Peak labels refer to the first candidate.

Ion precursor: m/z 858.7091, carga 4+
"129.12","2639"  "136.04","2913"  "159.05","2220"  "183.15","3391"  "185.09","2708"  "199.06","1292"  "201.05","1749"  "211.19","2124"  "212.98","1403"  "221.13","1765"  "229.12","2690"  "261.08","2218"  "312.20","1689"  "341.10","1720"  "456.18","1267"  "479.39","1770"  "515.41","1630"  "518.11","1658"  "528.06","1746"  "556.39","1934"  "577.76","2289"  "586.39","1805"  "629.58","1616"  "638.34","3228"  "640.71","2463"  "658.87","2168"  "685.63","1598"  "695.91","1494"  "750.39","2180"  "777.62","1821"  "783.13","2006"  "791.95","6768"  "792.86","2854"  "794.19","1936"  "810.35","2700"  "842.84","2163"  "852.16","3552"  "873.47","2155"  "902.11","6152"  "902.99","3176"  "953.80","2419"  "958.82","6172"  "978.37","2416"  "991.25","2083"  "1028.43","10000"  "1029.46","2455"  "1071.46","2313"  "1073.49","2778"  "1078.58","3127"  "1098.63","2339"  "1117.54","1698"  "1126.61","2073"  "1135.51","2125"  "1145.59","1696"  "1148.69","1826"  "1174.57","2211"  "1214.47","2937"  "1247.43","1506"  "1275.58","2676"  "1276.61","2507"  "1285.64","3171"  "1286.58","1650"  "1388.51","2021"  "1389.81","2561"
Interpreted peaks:
y9 1028.43
y12 1285.64
y15^2+ 791.95
y16^2+ 873.47
y17^2+ 902.11
y18^2+ 958.82
b2 261.08
b10 1073.49
b12 1275.58
b12^2+ 638.34
y1-H2O 129.12
imm(Y) 136.04
y9 isotope 1029.46
b12 isotope 1276.61
y12 isotope 1286.58
Top hit: FLEGVRNVASVCLQIGYPTVASVPHSIINGYK (fairly confident)
Elemental formula: C156H247N41O44S
Monoisotopic mass: 3430.8071 Da
Mass error: +0.0 ppm
Bonds covered: 9 of 31
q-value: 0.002
Organism: Mus musculus
Observed mass: 3430.807 Da

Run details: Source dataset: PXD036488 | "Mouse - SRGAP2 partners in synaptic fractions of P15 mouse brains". The sample was obtained from Mus musculus. Experimental condition: strain: Swiss; material: brain synaptic membrane fraction; time: postnatal day 15; extract: co-immunoprecipitation, on-bead tryptic digest. Protein cleavage by trypsin. The spectra come from Orbitrap Fusion, and fragmentation was by HCD. Fragments were measured at unit resolution, so match them within 0.5 m/z.